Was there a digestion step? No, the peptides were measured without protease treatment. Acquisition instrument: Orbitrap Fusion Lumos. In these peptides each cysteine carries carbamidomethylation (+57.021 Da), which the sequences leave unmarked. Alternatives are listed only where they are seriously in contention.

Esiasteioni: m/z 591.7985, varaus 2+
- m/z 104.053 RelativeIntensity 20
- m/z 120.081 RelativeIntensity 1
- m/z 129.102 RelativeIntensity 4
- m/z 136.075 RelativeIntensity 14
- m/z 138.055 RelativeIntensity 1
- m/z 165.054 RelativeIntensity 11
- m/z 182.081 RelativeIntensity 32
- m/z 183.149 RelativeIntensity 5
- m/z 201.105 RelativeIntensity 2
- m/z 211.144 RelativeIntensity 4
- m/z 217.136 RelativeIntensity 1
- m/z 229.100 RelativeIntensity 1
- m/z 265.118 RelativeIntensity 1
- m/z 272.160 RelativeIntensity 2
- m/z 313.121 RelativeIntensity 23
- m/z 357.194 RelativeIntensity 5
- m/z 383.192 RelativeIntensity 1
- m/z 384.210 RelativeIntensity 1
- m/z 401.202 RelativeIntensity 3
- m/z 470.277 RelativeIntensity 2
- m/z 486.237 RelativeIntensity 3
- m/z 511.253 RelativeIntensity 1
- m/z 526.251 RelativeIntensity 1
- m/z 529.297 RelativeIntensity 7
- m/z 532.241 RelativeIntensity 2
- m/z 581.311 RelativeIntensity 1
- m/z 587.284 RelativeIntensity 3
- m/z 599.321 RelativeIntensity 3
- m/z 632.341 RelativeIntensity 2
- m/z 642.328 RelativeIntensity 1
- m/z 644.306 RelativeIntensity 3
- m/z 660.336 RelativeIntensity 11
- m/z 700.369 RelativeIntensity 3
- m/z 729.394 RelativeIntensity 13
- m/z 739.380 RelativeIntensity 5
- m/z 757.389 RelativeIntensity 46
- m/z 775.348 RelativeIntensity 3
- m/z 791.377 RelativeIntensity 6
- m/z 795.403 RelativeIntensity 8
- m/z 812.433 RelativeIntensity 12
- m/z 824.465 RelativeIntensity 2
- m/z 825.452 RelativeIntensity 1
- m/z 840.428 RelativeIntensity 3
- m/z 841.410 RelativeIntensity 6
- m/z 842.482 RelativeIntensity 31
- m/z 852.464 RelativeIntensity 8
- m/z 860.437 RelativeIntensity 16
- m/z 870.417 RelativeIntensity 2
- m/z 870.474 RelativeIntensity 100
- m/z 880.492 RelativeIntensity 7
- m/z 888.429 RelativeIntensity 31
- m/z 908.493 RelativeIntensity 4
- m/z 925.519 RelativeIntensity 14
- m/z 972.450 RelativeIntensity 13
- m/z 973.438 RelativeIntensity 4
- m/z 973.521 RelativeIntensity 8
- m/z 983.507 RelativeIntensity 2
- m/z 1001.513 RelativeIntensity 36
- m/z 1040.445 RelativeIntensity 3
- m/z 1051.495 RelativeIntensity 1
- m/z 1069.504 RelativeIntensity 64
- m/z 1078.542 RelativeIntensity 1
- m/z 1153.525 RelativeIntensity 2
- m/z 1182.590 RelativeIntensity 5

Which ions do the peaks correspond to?
182.081 -> y1 +Y, 313.121 -> y2 +M, 841.410 -> y7, 972.450 -> y8 +M, 1069.504 -> y9 +P, 211.144 -> b2 +LP, 470.277 -> b4 +MK, 599.321 -> b5 +E, 700.369 -> b6 +T, 757.389 -> b7 +G, 870.474 -> b8 +L, 1001.513 -> b9 +M, 1051.495 -> y9-H2O, 526.251 -> y9-H2O^2, 581.311 -> b5-H2O, 739.380 -> b7-H2O, 852.464 -> b8-H2O, 983.507 -> b9-H2O, 183.149 -> a2, 729.394 -> a7, 842.482 -> a8, 973.521 -> a9, 1182.590 -> precursor, 201.105 -> PM-CO internal, 229.100 -> PM internal, 272.160 -> TGL internal, 357.194 -> PMK internal, 401.202 -> ETGL internal, 486.237 -> PMKE internal, 587.284 -> PMKET internal, 644.306 -> PMKETG internal, 104.053 -> immonium M, 136.075 -> immonium Y

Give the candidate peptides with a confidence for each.
LPMKETGLMY
ID confidence: confident

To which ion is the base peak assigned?
The signal at m/z 870.474 corresponds to b8, namely the first 8 residues (LPMKETGL), charge 1+.

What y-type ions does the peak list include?
y1, y2, y7, y8 and y9.